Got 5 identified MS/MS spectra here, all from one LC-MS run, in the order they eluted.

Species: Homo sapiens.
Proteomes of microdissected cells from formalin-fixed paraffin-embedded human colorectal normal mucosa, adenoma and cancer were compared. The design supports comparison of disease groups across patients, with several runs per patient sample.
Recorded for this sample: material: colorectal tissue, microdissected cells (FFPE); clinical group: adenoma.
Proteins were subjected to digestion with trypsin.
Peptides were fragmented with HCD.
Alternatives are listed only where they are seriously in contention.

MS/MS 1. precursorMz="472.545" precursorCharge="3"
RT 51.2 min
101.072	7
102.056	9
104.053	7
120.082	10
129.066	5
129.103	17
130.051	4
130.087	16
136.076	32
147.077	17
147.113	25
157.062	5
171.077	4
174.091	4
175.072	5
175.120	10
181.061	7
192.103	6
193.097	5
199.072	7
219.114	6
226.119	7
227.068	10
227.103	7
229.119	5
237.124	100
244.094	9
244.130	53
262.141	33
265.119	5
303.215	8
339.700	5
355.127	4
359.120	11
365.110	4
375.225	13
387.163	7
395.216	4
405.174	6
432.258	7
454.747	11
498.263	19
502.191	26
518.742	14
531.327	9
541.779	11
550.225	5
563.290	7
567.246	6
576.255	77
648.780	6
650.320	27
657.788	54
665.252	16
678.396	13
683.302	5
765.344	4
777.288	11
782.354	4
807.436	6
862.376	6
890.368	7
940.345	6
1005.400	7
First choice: TYDRDN[Deamidated]SGMIDK
Match confidence: confident, 99%
Other possibilities: none close
Chemical formula: C57H90N16O24S; Explained intensity: 62%; Measured neutral mass: 1414.613 Da
Peak annotations:
147.11 y1+
262.14 y2+
375.23 y3+
563.29 y5+
650.32 y6+
765.34 y7+
518.74 y9++
576.26 y10++
657.79 y11++
265.12 b2+
129.10 y1-H2O+
130.09 y1-NH3+
244.13 y2-H2O+
567.25 y10-H2O++
648.78 y11-H2O++
237.12 a2+
229.12 internal-ID
387.16 internal-DRD
502.19 internal-DRDN[Deamidated]
550.23 internal-YDRD
104.05 imm M
136.08 imm Y

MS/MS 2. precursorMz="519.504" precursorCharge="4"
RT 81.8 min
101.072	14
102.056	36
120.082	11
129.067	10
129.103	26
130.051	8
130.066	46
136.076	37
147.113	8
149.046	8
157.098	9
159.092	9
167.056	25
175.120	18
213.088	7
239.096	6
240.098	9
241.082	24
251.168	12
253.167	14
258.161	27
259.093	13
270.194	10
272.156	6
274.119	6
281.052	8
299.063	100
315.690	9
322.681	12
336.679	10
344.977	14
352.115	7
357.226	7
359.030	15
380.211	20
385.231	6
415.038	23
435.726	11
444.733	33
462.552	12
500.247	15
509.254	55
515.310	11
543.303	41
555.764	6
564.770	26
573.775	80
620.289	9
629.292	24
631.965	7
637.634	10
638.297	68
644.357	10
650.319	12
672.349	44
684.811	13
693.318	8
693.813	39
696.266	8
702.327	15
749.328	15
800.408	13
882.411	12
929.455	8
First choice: LRSWEQEEEEEEVRAR
Match confidence: confident, 99%
Other possibilities: none close
Chemical formula: C86H135N27O33; Explained intensity: 58%; Measured neutral mass: 2073.987 Da
Peak annotations:
175.12 y1+
251.17 y4++
315.69 y5++
380.21 y6++
444.73 y7++
509.25 y8++
573.78 y9++
638.30 y10++
702.33 y11++
270.19 b2+
357.23 b3+
543.30 b4+
272.16 b4++
672.35 b5+
336.68 b5++
800.41 b6+
929.46 b7+
385.23 y3-NH3+
435.73 y7-H2O++
500.25 y8-H2O++
564.77 y9-H2O++
629.29 y10-H2O++
693.32 y11-H2O++
693.81 y11-NH3++
253.17 b2-NH3+
515.31 a4+
644.36 a5+
241.08 internal-EE-H2O
259.09 internal-EE
274.12 internal-SW
101.07 imm Q
102.06 imm E
159.09 imm W

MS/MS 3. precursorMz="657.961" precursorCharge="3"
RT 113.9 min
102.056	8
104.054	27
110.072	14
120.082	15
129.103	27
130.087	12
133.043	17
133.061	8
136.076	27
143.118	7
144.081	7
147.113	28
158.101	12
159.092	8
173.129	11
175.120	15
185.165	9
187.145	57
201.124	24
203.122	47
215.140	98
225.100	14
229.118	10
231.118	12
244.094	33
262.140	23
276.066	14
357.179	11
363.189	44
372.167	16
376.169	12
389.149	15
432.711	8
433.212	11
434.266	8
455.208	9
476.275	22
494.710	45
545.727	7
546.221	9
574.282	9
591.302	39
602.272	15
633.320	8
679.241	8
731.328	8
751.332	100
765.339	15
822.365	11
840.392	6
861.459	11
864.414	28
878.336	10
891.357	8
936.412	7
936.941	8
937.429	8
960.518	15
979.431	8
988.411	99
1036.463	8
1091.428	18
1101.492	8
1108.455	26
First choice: MVSHFYGNGDIC[Carbamidomethyl]DITDK
Match confidence: confident, 99%
Other possibilities: none close
Chemical formula: C84H126N22O29S2; Explained intensity: 69%; Measured neutral mass: 1970.861 Da
Peak annotations:
147.11 y1+
262.14 y2+
363.19 y3+
476.28 y4+
591.30 y5+
751.33 y6+
376.17 y6++
864.41 y7+
432.71 y7++
1036.46 y9+
231.12 b2+
455.21 b4+
602.27 b5+
765.34 b6+
822.37 b7+
936.41 b8+
1108.46 b10+
129.10 y1-H2O+
130.09 y1-NH3+
1091.43 b10-NH3+
545.73 b10-H2O++
546.22 b10-NH3++
203.12 a2+
574.28 a5+
187.15 internal-IT-CO
201.12 internal-DI-CO
215.14 internal-IT
225.10 internal-SH
229.12 internal-DI
276.07 internal-C[Carbamidomethyl]D
372.17 internal-SHF
389.15 internal-DIC[Carbamidomethyl]
104.05 imm M
110.07 imm H
120.08 imm F
133.04 imm C(cam)
136.08 imm Y

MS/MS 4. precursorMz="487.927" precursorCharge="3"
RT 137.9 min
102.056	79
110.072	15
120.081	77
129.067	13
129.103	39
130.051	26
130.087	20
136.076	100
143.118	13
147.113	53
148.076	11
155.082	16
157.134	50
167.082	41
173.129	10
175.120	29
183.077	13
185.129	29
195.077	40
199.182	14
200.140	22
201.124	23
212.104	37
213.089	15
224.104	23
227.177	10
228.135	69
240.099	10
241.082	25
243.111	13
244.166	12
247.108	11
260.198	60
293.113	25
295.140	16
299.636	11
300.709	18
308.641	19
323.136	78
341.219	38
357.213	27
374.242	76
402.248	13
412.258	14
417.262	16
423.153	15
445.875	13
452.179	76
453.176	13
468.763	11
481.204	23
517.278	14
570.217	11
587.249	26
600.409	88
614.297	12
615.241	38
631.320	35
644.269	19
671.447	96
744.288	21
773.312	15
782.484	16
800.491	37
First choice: [Acetyl]-QAQEYEALLNIK
Match confidence: confident, 99%
Other possibilities: none close
Chemical formula: C65H104N16O22; Explained intensity: 44%; Measured neutral mass: 1460.759 Da
Peak annotations:
147.11 y1+
260.20 y2+
374.24 y3+
244.17 y4++
600.41 y5+
300.71 y5++
671.45 y6+
800.49 y7+
129.10 y1-H2O+
130.09 y1-NH3+
357.21 y3-NH3+
782.48 y7-H2O+
224.10 b2-H2O+
481.20 b4-H2O+
644.27 b5-H2O+
773.31 b6-H2O+
341.22 internal-LLN
412.26 internal-ALLN
102.06 imm E
136.08 imm Y

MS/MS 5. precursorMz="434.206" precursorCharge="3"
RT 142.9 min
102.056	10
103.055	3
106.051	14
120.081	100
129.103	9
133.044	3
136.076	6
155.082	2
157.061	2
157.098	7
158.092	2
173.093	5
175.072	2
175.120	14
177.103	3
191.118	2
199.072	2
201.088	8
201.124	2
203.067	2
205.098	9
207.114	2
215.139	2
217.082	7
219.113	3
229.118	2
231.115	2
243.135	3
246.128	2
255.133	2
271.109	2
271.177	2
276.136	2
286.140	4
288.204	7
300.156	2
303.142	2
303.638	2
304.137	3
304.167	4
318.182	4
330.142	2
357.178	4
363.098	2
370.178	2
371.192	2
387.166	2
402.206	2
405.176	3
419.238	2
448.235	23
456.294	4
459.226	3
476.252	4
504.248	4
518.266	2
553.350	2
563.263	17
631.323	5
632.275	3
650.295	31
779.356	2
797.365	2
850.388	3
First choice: FGVEAFSDC[Carbamidomethyl]LR
Match confidence: confident, 99%
Other possibilities: none close
Chemical formula: C57H85N15O18S; Explained intensity: 75%; Measured neutral mass: 1299.596 Da
Peak annotations:
175.12 y1+
288.20 y2+
448.24 y3+
563.26 y4+
650.30 y5+
797.37 y6+
205.10 b2+
304.17 b3+
504.25 b5+
158.09 y1-NH3+
271.18 y2-NH3+
779.36 y6-H2O+
850.39 y7-H2O+
177.10 a2+
476.25 a5+
129.10 internal-GV-CO
157.10 internal-GV
173.09 internal-EA-CO
175.07 internal-SD-CO
191.12 internal-AF-CO
201.09 internal-EA
201.12 internal-VE-CO
203.07 internal-SD
219.11 internal-AF
229.12 internal-VE
286.14 internal-GVE
300.16 internal-VEA
357.18 internal-GVEA
363.10 internal-SDC[Carbamidomethyl]
102.06 imm E
120.08 imm F
133.04 imm C(cam)